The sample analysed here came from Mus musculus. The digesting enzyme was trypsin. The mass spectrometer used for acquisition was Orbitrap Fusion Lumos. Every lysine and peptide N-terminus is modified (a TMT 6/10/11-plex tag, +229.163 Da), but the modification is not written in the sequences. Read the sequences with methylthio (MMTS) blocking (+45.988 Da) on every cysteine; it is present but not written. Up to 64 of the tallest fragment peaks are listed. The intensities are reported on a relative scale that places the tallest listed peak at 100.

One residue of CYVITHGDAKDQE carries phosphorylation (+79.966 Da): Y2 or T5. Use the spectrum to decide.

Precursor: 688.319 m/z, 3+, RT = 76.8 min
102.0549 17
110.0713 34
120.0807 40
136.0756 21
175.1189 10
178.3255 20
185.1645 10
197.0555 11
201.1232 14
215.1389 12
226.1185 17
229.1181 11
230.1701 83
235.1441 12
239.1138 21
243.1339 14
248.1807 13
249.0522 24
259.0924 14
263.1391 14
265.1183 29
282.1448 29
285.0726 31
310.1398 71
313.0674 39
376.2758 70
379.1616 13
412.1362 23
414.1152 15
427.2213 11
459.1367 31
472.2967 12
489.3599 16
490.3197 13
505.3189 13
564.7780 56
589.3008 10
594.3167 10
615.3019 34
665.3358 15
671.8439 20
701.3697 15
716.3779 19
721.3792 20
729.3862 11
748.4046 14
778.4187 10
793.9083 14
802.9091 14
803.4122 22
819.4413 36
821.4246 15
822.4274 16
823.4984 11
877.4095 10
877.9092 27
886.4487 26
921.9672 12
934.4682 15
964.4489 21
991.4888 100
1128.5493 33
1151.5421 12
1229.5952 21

The site is Y2, that is, CY(+79.97)VITHGDAKDQE. ion(s): y9(2+) at 615.3019, y11(2+) at 721.3792 and y9 at 1229.5952 | fits: Y2 | does not fit: T5.

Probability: 99%
Annotation: {"E immonium": 102.0549, "H immonium": 110.0713, "Y immonium": 136.0756, "whole tag": 230.1701, "y2-NH3": 259.0924, "y8(2+)": 564.7780, "y9(2+)": 615.3019, "y10(2+)": 671.8439, "y11(2+)": 721.3792, "y4": 748.4046, "y5": 819.4413, "y6": 934.4682, "y7": 991.4888, "y8": 1128.5493, "y9": 1229.5952}